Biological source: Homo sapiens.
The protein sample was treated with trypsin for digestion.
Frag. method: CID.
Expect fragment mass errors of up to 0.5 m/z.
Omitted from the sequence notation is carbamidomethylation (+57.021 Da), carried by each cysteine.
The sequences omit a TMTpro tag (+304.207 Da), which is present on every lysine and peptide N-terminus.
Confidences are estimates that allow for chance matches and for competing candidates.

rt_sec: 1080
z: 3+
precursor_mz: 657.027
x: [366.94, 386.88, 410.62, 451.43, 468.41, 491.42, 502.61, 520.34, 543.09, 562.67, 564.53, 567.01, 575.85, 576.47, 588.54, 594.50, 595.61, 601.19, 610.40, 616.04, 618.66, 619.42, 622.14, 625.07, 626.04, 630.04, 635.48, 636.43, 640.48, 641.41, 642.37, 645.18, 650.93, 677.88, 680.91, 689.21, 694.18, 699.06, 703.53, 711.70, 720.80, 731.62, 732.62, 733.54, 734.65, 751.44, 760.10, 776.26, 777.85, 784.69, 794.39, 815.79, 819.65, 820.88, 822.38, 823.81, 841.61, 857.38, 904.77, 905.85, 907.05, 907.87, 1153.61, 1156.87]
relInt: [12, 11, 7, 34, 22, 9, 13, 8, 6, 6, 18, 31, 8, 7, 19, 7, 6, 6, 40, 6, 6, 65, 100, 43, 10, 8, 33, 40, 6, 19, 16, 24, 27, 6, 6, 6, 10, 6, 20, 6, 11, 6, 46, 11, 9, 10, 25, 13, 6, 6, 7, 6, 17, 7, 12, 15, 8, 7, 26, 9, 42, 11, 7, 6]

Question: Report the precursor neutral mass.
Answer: 1968.059 Da, where the mass equals 3 times (m/z − 1.00728).

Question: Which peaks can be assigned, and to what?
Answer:
451.43,y1+
564.53,y2+
635.48,y3+
732.62,y4+
366.94,y4++
819.65,y5+
410.62,y5++
386.88,b5++
468.41,b6++
575.85,b8++
619.42,b9++
703.53,b11++
760.10,b12++
567.01,b8-H2O++
610.40,b9-H2O++
733.54,y4+ iso1

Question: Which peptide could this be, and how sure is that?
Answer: SDHGAYSQSPAIK, probability 0.99